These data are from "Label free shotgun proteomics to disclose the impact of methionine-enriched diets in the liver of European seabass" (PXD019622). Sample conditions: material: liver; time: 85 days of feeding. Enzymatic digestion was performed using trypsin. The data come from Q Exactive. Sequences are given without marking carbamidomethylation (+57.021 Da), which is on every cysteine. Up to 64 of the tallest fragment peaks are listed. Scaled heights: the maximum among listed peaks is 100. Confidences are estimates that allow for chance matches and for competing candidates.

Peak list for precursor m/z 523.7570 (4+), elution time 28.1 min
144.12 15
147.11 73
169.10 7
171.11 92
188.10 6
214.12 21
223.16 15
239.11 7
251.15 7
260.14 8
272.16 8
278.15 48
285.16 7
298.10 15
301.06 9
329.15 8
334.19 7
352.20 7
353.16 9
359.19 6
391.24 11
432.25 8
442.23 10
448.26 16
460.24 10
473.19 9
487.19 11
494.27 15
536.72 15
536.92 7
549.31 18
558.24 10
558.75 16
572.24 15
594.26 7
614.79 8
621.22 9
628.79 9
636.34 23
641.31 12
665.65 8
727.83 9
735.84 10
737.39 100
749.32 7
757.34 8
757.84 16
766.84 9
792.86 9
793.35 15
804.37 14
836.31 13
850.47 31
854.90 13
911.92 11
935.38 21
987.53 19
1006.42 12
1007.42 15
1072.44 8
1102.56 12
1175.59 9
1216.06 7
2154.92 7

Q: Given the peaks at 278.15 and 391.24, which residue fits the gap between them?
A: The difference is 113.09, which corresponds to leucine or isoleucine (L/I), residue mass 113.08.

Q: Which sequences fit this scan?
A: VAVNTHCHADHITSTGLMK
Probability: 0.99

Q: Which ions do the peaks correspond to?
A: y1 (147.11); y2 (278.15); y3 (391.24); y4 (448.26); y5 (549.31); y6 (636.34); y7 (737.39); y8 (850.47); y9 (987.53); y9^2 (494.27); y10 (1102.56); y13^2 (735.84); y14^2 (804.37); y15^2 (854.90); y16^2 (911.92); y17^3 (641.31); b2 (171.11); y2-H2O (260.14); internal-VN (214.12); internal-HI-CO (223.16); internal-TH (239.11); internal-HI (251.15); internal-TGL (272.16); internal-AVN (285.16); internal-HC (298.10); internal-HIT-H2O (334.19); internal-HIT (352.20); internal-NTH (353.16); internal-STGL (359.19)

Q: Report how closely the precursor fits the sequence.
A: Calculation gives m/z 523.7570, hence an error of 0.0 ppm.

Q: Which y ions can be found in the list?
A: y1, y2, y3, y4, y5, y6, y7, y8, y9, y10, y13, y14, y15, y16 and y17.